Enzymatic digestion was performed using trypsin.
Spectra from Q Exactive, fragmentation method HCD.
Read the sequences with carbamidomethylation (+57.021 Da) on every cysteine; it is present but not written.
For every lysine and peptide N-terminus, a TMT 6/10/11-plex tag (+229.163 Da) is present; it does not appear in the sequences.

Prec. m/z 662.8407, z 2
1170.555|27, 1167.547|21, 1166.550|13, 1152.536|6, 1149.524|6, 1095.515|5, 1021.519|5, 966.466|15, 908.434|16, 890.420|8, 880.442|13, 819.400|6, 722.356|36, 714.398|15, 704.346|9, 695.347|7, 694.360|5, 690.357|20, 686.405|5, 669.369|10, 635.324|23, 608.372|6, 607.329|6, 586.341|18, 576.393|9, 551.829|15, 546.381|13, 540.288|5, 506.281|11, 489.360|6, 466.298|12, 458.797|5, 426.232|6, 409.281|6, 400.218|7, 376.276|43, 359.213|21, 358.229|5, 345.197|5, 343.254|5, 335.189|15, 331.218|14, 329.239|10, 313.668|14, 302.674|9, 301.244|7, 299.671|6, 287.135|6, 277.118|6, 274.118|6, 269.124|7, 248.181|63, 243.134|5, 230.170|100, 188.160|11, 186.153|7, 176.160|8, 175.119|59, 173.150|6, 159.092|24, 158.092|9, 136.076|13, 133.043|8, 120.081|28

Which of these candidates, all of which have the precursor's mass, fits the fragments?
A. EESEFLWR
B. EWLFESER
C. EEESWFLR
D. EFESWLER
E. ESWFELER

D, EFESWLER. Count of matched b and y ions: 3 for A, 4 for B, 4 for C, 10 for D and 5 for E.

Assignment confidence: 0.99
Interpreted peaks:
| m/z | ion |
|---|---|
| 120.081 | F immonium |
| 158.092 | y1-17 |
| 159.092 | W immonium |
| 175.119 | y1 |
| 230.170 | intact tag |
| 287.135 | y2-17 |
| 331.218 | a1 |
| 359.213 | b1 |
| 400.218 | y3-17 |
| 506.281 | b2 |
| 607.329 | a3 |
| 635.324 | b3 |
| 690.357 | y5 |
| 694.360 | a4 |
| 704.346 | b4-18 |
| 722.356 | b4 |
| 819.400 | y6 |
| 880.442 | a5 |
| 890.420 | b5-18 |
| 908.434 | b5 |
| 966.466 | y7 |
| 1021.519 | b6 |